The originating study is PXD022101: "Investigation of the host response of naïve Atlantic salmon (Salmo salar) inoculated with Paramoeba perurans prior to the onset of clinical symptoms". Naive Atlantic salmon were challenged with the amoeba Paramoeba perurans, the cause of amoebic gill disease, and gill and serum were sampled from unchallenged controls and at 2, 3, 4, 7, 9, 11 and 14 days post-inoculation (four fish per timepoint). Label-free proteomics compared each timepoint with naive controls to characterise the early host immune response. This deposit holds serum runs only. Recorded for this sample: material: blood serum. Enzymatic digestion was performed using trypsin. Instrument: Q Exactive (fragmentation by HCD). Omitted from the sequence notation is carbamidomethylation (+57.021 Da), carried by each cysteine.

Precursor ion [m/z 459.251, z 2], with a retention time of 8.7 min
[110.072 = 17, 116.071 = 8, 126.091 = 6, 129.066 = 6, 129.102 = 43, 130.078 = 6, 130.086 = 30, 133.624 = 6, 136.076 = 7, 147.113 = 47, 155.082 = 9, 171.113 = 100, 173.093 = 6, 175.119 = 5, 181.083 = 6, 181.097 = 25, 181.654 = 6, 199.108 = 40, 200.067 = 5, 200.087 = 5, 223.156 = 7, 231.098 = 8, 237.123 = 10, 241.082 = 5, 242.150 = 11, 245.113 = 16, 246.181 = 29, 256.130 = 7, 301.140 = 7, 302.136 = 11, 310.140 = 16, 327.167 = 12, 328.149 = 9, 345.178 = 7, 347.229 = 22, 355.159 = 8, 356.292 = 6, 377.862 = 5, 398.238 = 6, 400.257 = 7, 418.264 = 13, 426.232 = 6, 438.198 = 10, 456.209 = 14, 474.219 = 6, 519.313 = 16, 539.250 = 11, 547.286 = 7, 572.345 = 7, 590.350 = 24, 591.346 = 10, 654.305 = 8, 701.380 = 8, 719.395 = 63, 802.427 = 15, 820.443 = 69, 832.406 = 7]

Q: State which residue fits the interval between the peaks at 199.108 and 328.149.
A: The gap is 129.041, which matches glutamate (E), residue mass 129.043.

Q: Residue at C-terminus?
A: The residue is lysine (K).

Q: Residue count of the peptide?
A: Its length is 9 residues.

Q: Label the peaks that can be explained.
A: 147.113: y1 | 246.181: y2 | 347.229: y3 | 418.264: y4 | 519.313: y5 | 590.350: y6 | 719.395: y7 | 820.443: y8 | 199.108: b2 | 328.149: b3 | 129.102: y1-18 | 130.086: y1-17 | 400.257: y4-18 | 572.345: y6-18 | 701.380: y7-18 | 802.427: y8-18 | 181.097: b2-18 | 310.140: b3-18 | 654.305: b7-18 | 171.113: a2 | 155.082: int. AT-18 | 173.093: int. AT | 231.098: int. TE | 302.136: int. TEA | 345.178: int. ATAT

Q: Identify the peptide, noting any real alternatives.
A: {"PTEATATVK": "99%"}

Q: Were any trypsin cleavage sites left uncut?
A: No missed cleavages.

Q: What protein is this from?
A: Apolipoprotein B-100 (LOC123723740, A0A1S3M8S7), residues 1021 to 1029 (other genes whose proteins hold it: 1).